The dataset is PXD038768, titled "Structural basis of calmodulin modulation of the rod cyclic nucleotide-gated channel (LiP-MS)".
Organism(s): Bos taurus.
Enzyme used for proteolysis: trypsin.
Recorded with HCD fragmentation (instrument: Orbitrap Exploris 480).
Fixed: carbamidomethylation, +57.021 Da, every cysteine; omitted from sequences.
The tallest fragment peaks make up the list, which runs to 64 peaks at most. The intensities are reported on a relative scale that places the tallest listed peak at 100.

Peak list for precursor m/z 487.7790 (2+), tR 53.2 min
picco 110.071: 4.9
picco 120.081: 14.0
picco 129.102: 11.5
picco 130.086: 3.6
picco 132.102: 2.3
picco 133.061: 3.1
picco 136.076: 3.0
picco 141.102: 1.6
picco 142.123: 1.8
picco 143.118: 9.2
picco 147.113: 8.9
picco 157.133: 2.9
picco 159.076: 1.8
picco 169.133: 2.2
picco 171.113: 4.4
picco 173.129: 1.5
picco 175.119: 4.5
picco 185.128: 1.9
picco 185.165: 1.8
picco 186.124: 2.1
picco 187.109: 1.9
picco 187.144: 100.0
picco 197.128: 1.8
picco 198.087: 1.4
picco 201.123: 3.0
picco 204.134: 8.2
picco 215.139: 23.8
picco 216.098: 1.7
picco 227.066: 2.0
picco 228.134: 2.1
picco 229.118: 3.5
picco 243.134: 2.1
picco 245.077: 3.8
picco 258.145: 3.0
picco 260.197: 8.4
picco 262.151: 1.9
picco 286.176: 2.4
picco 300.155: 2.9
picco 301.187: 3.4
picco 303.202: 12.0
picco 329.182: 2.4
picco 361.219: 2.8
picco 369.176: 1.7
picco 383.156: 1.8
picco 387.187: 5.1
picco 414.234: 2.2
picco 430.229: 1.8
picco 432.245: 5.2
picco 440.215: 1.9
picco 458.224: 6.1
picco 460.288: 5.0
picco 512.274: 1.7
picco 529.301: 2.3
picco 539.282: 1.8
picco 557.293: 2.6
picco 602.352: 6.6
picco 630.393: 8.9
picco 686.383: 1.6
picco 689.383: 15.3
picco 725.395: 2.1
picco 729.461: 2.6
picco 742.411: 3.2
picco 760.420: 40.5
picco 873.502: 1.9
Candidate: TLASGLEVGK (prob. 99%)
Mods: none | Theoretical neutral mass: 973.5444 Da | Mass error: -1.0 ppm | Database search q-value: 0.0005 | From protein: Sodium/potassium-transporting ATPase subunit alpha (ATP1A3, F1MR06) | Species: Bos taurus | Specificity: one end was not made by the enzyme | Order not shown by the fragments: none
Peaks accounted for: 147.113 y1 | 204.134 y2 | 303.202 y3 | 432.245 y4 | 602.352 y6 | 689.383 y7 | 760.420 y8 | 873.502 y9 | 215.139 b2 | 286.176 b3 | 430.229 b5 | 129.102 y1-18 | 130.086 y1-17 | 186.124 y2-18 | 187.109 y2-17 | 414.234 y4-18 | 742.411 y8-18 | 197.128 b2-18 | 187.144 a2 | 143.118 GL-28 internal | 157.133 LA-28 internal | 159.076 AS internal | 171.113 GL internal | 185.128 LA internal | 198.087 ASG-18 internal | 201.123 EV-28 internal | 216.098 ASG internal | 229.118 EV internal | 243.134 LE internal | 258.145 SGL internal | 300.155 GLE internal | 329.182 LASG internal | 387.187 SGLE internal